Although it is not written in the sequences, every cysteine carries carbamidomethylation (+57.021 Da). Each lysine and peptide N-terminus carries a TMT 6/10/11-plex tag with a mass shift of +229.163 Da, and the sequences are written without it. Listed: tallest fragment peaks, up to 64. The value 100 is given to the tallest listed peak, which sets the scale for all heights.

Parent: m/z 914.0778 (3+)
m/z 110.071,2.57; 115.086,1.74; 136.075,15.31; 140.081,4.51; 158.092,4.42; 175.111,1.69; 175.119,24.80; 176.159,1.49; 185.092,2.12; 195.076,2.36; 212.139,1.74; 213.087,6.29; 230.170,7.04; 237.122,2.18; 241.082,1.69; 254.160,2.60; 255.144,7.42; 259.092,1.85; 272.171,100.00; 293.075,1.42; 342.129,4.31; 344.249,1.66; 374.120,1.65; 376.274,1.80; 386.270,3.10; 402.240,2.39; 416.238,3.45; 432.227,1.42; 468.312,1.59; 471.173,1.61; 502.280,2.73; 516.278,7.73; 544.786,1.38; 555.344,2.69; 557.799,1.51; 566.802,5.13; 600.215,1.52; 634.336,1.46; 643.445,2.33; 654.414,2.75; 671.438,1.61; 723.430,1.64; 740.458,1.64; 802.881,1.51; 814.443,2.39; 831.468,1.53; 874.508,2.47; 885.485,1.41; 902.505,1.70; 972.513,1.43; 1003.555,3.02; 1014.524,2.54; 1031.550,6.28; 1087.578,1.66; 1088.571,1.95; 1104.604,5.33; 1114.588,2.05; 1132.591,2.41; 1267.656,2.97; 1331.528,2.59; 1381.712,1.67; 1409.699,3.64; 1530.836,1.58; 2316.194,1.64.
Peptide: RVSVCAETYNPDEEEEDTDPR
Estimated confidence: probable, 90%
Formula: C109[13C]4H175N30[15N]O46S
Precursor error: -0.6 ppm
Taxon: Homo sapiens
Measured neutral mass: 2739.212 Da
Stretches of unproven order: V2-V4, Y9-N10, P11-D19
Peak assignments:
m/z 110.071,2.57 "unassigned"; 115.086,1.74 "unassigned"; 136.075,15.31 "Imm-Y"; 140.081,4.51 "unassigned"; 158.092,4.42 "y1-NH3"; 175.111,1.69 "unassigned"; 175.119,24.80 "y1"; 176.159,1.49 "unassigned"; 185.092,2.12 "internal PD-CO"; 195.076,2.36 "unassigned"; 212.139,1.74 "unassigned"; 213.087,6.29 "internal PD"; 230.170,7.04 "whole tag"; 237.122,2.18 "unassigned"; 241.082,1.69 "internal EE-H2O"; 254.160,2.60 "y2-H2O"; 255.144,7.42 "y2-NH3"; 259.092,1.85 "internal EE"; 272.171,100.00 "y2"; 293.075,1.42 "unassigned"; 342.129,4.31 "internal PDE"; 344.249,1.66 "unassigned"; 374.120,1.65 "internal DEE"; 376.274,1.80 "unassigned"; 386.270,3.10 "b1"; 402.240,2.39 "unassigned"; 416.238,3.45 "b5 2+"; 432.227,1.42 "unassigned"; 468.312,1.59 "b2-NH3"; 471.173,1.61 "internal PDEE"; 502.280,2.73 "unassigned"; 516.278,7.73 "b7 2+"; 544.786,1.38 "unassigned"; 555.344,2.69 "b3-NH3"; 557.799,1.51 "b8-H2O 2+"; 566.802,5.13 "b8 2+"; 600.215,1.52 "internal PDEEE"; 634.336,1.46 "unassigned"; 643.445,2.33 "a4"; 654.414,2.75 "b4-NH3"; 671.438,1.61 "b4"; 723.430,1.64 "unassigned"; 740.458,1.64 "unassigned"; 802.881,1.51 "b12-NH3 2+"; 814.443,2.39 "b5-NH3"; 831.468,1.53 "b5"; 874.508,2.47 "a6"; 885.485,1.41 "b6-NH3"; 902.505,1.70 "b6"; 972.513,1.43 "unassigned"; 1003.555,3.02 "a7"; 1014.524,2.54 "b7-NH3"; 1031.550,6.28 "b7"; 1087.578,1.66 "unassigned"; 1088.571,1.95 "unassigned"; 1104.604,5.33 "a8"; 1114.588,2.05 "b8-H2O"; 1132.591,2.41 "b8"; 1267.656,2.97 "unassigned"; 1331.528,2.59 "y11"; 1381.712,1.67 "a10"; 1409.699,3.64 "b10"; 1530.836,1.58 "unassigned"; 2316.194,1.64 "unassigned".

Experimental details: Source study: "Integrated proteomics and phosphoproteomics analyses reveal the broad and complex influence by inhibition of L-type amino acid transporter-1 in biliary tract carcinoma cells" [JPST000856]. The sample is from Homo sapiens. Proteolysis was carried out with trypsin. Instrument used: Q Exactive.